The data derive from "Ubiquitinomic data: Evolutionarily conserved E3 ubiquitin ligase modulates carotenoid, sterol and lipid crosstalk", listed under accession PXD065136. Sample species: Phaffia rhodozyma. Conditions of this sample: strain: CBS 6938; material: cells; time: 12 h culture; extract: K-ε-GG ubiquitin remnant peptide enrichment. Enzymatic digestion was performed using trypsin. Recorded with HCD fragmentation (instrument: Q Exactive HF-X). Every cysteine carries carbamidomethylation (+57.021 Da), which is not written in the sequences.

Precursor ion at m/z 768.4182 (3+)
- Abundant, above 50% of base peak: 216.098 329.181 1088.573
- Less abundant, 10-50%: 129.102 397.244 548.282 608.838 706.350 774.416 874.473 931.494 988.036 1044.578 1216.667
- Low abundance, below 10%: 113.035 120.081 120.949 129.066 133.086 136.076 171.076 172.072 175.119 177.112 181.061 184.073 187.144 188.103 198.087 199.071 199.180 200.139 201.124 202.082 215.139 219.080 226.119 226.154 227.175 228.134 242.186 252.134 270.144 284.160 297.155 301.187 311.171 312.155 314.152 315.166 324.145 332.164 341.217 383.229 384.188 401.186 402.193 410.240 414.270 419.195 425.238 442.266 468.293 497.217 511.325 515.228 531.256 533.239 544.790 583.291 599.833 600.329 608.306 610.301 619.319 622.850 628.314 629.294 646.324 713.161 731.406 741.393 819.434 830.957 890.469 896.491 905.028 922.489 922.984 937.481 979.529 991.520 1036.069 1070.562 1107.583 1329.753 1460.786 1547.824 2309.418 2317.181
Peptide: TNLINSLSMIKPTAISAPFER
Probability correct: 99%
Calculated monoisotopic mass: 2302.2355 Da
Precursor error: -1.2 ppm
Backbone bonds with an ion: 18 of 20
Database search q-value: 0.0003
Ion assignments: {"y1": 175.119, "y3²⁺": 226.119, "y4": 548.282, "y5": 619.319, "y6": 706.350, "y7": 819.434, "y8": 890.469, "y9": 991.520, "y10": 1088.573, "y10²⁺": 544.790, "y11": 1216.667, "y11²⁺": 608.838, "y12": 1329.753, "y13": 1460.786, "y14": 1547.824, "y14²⁺": 774.416, "y15²⁺": 830.957, "y16²⁺": 874.473, "y17²⁺": 931.494, "y18²⁺": 988.036, "y19²⁺": 1044.578, "b2": 216.098, "b3": 329.181, "b4": 442.266, "y4-NH3": 531.256, "y11-NH3²⁺": 600.329, "y17-H2O²⁺": 922.489, "y17-NH3²⁺": 922.984, "y18-NH3²⁺": 979.529, "y19-NH3²⁺": 1036.069, "b2-H2O": 198.087, "b2-NH3": 199.071, "b3-H2O": 311.171, "b3-NH3": 312.155, "b4-NH3": 425.238, "b10-NH3": 1070.562, "b11-NH3²⁺": 599.833, "a2": 188.103, "a3": 301.187, "a4": 414.270, "int(NS-H2O)": 184.073, "int(LI-CO)": 199.180, "int(NL-CO)": 200.139, "int(SL)": 201.124, "int(NS)": 202.082, "int(SM)": 219.080, "int(KP)": 226.154, "int(LI)": 227.175, "int(NL)": 228.134, "int(IK)": 242.186, "int(PTA-H2O)": 252.134, "int(PTA)": 270.144, "int(INS-H2O)": 297.155, "int(LSM-H2O)": 314.152, "int(INS)": 315.166, "int(LSM)": 332.164, "int(NLI)": 341.217, "int(PTAI)": 383.229, "int(SLSM)": 419.195, "Imm-F": 120.081}